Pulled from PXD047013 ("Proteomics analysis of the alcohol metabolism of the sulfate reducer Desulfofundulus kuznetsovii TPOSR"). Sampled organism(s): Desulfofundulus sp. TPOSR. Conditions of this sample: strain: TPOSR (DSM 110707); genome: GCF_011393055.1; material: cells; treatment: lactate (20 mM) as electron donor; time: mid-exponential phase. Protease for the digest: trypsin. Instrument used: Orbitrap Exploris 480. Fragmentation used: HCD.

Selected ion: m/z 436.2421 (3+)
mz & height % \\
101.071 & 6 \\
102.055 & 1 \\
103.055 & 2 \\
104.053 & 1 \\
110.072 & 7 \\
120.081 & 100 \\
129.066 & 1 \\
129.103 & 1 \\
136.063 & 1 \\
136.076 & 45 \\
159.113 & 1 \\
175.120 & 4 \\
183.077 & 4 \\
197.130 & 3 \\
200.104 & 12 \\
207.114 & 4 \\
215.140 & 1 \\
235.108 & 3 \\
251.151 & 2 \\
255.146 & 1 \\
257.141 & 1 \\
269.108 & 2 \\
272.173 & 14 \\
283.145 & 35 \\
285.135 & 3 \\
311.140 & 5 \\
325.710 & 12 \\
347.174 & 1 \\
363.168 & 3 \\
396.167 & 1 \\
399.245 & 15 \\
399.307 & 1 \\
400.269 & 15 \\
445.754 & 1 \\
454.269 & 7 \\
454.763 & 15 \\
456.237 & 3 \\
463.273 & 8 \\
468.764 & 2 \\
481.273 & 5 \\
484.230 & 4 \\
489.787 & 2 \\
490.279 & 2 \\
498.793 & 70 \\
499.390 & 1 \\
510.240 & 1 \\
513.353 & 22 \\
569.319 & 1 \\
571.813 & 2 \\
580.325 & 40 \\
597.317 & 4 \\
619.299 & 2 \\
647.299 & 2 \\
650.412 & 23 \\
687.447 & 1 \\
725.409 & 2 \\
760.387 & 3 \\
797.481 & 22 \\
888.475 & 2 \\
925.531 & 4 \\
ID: FYAQFHLKPR
P(correct): 0.99
Close rivals: nothing close
Monoisotopic mass: 1305.6982 Da | Error: +4.8 ppm | Explained intensity: 89% | Observed mass: 1305.704 Da | Cleavage: one end was not made by the enzyme | Order taken from the database: none
Interpreted peaks: 101.071 (Imm-Q) | 110.072 (Imm-H) | 120.081 (Imm-F) | 136.076 (Imm-Y) | 175.120 (y1) | 200.104 (int AQ) | 207.114 (int YA-CO) | 235.108 (int YA) | 251.151 (int HL) | 255.146 (y2-NH3) | 257.141 (int FH-CO) | 272.173 (y2) | 283.145 (a2) | 285.135 (int FH) | 311.140 (b2) | 325.710 (y5^2) | 347.174 (int AQF) | 363.168 (int YAQ) | 399.245 (y6^2) | 400.269 (y3) | 454.763 (y7-NH3^2) | 463.273 (y7^2) | 484.230 (int AQFH) | 490.279 (y8-NH3^2) | 498.793 (y8^2) | 510.240 (b4) | 513.353 (y4) | 571.813 (y9-NH3^2) | 580.325 (y9^2) | 650.412 (y5) | 797.481 (y6)